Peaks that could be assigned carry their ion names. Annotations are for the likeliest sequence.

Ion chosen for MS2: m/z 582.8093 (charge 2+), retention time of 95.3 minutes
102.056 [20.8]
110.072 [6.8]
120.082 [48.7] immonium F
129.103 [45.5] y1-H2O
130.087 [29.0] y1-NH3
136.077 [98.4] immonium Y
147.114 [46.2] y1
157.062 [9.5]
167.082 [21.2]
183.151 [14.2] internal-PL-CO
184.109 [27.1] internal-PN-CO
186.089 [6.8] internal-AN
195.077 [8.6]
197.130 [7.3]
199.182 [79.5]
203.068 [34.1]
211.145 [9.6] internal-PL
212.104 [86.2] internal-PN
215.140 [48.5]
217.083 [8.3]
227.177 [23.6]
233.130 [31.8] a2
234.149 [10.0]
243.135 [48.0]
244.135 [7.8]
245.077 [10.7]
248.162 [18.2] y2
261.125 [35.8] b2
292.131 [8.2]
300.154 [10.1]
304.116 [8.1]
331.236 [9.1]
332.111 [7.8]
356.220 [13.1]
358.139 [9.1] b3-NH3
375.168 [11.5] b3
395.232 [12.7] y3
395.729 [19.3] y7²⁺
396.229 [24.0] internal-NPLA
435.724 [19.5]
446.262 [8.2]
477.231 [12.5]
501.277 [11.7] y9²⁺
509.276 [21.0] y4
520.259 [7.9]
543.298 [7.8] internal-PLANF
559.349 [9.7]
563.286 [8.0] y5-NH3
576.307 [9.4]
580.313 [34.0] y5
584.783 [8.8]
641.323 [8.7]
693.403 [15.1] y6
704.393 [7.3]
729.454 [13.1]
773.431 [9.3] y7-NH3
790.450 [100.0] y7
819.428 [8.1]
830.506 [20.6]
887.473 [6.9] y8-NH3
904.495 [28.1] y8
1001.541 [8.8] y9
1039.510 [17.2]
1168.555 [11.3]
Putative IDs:
1) YPNPLANFTK | firm, 99%
Modified residues: none; Monoisotopic mass: 1163.5975 Da; Protein: Uncharacterized protein (CAALFM_C102650WA, A0A1D8PCU5); Protein's organism: Candida albicans; Measured neutral mass: 1163.604 Da

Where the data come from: The sample derives from Candida albicans. Conditions of this sample: material: isolated mitochondria; extract: FASP trypsin digest. Digestion of the proteins employed trypsin. MS/MS on LTQ Orbitrap Elite, fragmentation by HCD.